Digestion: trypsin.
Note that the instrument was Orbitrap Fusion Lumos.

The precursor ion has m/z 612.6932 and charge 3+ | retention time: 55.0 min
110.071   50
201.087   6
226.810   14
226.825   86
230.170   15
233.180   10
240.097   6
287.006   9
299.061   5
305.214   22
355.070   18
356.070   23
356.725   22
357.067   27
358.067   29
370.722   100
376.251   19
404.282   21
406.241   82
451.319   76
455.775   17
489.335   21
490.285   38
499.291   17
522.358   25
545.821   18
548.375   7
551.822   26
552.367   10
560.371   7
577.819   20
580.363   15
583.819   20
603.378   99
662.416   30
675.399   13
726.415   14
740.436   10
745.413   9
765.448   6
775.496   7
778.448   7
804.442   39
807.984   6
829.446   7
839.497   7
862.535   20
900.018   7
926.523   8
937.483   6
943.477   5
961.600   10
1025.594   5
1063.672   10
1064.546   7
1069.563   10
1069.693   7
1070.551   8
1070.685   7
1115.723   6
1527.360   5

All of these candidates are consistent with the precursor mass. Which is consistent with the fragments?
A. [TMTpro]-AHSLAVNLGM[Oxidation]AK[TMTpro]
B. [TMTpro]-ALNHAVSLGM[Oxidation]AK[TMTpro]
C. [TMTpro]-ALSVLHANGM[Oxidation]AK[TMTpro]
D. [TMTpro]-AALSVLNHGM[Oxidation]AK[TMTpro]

B
Matching the b and y ions to the spectrum gives 6 for A, 14 for B, 5 for C and 5 for D.

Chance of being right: 0.99
Explained peaks: 110.07 is imm(H) | 305.21 is tag ion | 370.72 is b4++ | 376.25 is b1 | 406.24 is b5++ | 451.32 is y1 | 455.78 is b6++ | 489.34 is b2 | 490.29 is b7-H2O++ | 499.29 is b7++ | 522.36 is y2 | 603.38 is b3 | 662.42 is y4-CH4SO | 726.42 is y4 | 740.44 is b4 | 775.50 is y5-CH4SO | 839.50 is y5 | 862.54 is y6-CH4SO | 926.52 is y6 | 961.60 is y7-CH4SO | 1025.59 is y7